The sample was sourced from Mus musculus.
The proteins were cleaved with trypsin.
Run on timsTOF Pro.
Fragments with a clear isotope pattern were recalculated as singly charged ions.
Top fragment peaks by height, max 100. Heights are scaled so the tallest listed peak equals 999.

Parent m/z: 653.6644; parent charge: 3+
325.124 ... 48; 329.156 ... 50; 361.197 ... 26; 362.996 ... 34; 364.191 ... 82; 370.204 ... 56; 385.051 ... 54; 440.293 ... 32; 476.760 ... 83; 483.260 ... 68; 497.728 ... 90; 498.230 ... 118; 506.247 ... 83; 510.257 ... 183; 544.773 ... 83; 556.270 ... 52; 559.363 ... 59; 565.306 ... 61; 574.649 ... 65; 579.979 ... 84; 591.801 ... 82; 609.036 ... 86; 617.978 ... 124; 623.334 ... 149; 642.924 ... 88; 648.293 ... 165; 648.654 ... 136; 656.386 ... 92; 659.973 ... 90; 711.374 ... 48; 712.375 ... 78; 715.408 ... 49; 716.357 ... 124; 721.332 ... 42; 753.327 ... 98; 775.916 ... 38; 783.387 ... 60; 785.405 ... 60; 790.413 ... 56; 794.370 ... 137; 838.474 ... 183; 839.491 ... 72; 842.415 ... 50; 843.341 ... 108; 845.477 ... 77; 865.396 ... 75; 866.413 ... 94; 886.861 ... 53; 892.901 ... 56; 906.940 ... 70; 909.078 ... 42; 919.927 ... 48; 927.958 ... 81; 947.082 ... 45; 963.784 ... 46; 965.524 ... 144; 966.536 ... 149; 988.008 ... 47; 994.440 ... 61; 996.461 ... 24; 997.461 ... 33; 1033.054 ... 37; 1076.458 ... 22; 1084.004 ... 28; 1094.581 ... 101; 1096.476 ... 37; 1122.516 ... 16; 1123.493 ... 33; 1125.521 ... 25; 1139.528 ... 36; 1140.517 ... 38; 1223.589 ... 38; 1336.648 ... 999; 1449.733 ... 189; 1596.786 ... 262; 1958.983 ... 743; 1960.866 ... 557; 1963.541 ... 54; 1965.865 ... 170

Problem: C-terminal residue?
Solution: It is lysine (K).

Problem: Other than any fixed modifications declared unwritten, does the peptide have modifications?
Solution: Yes, modified as follows: hydroxyisobutyrylation on K11.

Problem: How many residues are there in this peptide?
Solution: Residues: 16.

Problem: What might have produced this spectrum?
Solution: LHGLDEEAEQK(+86.04)LFSEK
Assignment confidence: 90%

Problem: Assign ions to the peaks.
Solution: 510.257 is y4 | 623.334 is y5 | 965.524 is y7 | 483.260 is y7(2+) | 1094.581 is y8 | 794.370 is b7 | 865.396 is b8 | 994.440 is b9 | 497.728 is b9(2+) | 1122.516 is b10 | 1336.648 is b11 | 1449.733 is b12 | 1596.786 is b13 | 842.415 is b14(2+) | 906.940 is b15(2+) | 716.357 is b12-H2O(2+) | 1958.983 is precursor | 966.536 is y7 iso1

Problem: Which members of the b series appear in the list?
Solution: b7, b8, b9, b10, b11, b12, b13, b14 and b15.

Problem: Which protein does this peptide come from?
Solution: DNA replication licensing factor MCM4 (Mcm4, P49717), residues 428 to 443.